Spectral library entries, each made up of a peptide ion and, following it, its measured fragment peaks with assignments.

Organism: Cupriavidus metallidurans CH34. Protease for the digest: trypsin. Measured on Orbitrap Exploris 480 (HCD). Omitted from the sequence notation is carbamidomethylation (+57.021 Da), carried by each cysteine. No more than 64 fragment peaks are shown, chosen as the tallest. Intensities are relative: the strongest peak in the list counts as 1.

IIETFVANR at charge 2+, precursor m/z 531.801
```
115.086:0.07
120.081:1.00 immonium F
127.087:0.12
129.102:0.28
130.086:0.05
136.075:0.22
147.113:0.08
155.081:0.08
158.092:0.08 y_1-NH3
175.119:0.21 y_1
185.092:0.05
187.072:0.06
187.144:0.26
191.118:0.28
199.180:0.15 a_2
213.087:0.15
215.138:0.09
217.134:0.33
219.113:0.09
219.149:0.05
221.128:0.07
237.123:0.05
240.135:0.15
245.128:0.10
249.160:0.07
258.109:0.06
258.145:0.13
270.109:0.07
286.143:0.06
289.162:0.39 y_2
302.150:0.09
317.219:0.04
330.166:0.07
356.654:0.05
359.172:0.05
365.659:0.20
369.195:0.05
375.238:0.05
387.199:0.07
403.233:0.07
405.214:0.16
461.209:0.08
486.272:0.06
504.281:0.11
518.232:0.51
541.274:0.08
615.253:0.05
633.258:0.38
670.317:0.04
675.345:0.07
707.381:0.07 y_6
730.307:0.14
731.322:0.05
741.354:0.10
787.330:0.08
788.436:0.05
817.405:0.07
836.425:0.16 y_7
837.416:0.06
844.351:0.28
892.574:0.05
904.415:0.10
975.449:0.07
991.419:0.10
```
Est. probability: 0.95

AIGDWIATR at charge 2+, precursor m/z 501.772
```
110.071:0.34
112.087:0.04 immonium R-NH3
120.081:0.26
129.102:0.27
130.086:0.09
136.076:0.13
143.118:0.07
144.268:0.04
147.113:0.12
157.133:1.00 a_2
158.092:0.06 y_1-NH3
159.092:0.12 immonium W
175.119:0.30 y_1
183.150:0.12
185.128:0.23 b_2
211.143:0.07
226.118:0.07
233.129:0.04
236.647:0.10
242.149:0.08 b_3
244.129:0.06
245.125:0.07
261.123:0.05
262.152:0.09
274.188:0.10
276.166:0.06 y_2
283.143:0.07
310.137:0.11
347.203:0.14 y_3
356.892:0.04
359.135:0.07 int. GDW
375.238:0.10
393.175:0.07
407.233:0.05
411.189:0.05
433.204:0.05
460.290:0.14 y_4
472.287:0.51
482.221:0.05
483.198:0.06
512.300:0.07
640.292:0.09
646.364:0.39 y_5
649.302:0.10
758.432:0.09
761.389:0.10 y_6
818.224:0.05
818.415:0.95 y_7
860.369:0.07
873.454:0.05
959.447:0.06
```
Est. probability: 0.99

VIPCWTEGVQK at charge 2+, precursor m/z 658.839
```
147.113:1.00 y_1
173.129:0.12
175.119:0.13
183.112:0.18
185.165:0.50 a_2
193.097:0.26
200.139:0.13
201.123:0.15
211.109:0.09
213.087:0.12
213.160:0.13 b_2
215.138:0.22
218.150:0.21
228.171:0.09
230.095:0.22
235.109:0.10
239.102:0.17
243.133:0.29
244.165:0.24
246.181:0.43
258.091:0.35
258.145:0.10 y_2-NH3
275.172:0.12 y_2
279.097:0.08
284.161:0.15
294.148:0.19
302.172:0.08
312.155:0.16
324.191:0.09
328.114:0.30
331.234:0.08
352.187:0.13
357.212:0.10 y_3-NH3
408.193:0.09
423.226:0.29
424.224:0.08 y_7^2
431.259:0.09 y_4
441.203:0.13
446.260:0.08
496.276:0.09
512.237:0.11
522.287:0.08
552.762:0.28 y_9^2
565.776:0.08
628.302:0.11
636.305:0.12
639.273:0.09
661.354:0.15 y_6
731.280:0.09 int. PCWTEG
752.434:0.12
759.334:0.13
821.405:0.16
847.433:0.40 y_7
887.395:0.10
900.505:0.11
901.507:0.21
922.537:0.08
998.460:0.08
1007.457:0.26 y_8
1015.504:0.10
1026.442:0.08
1070.474:0.16
1104.513:0.28 y_9
1243.620:0.15
```
Est. probability: 0.99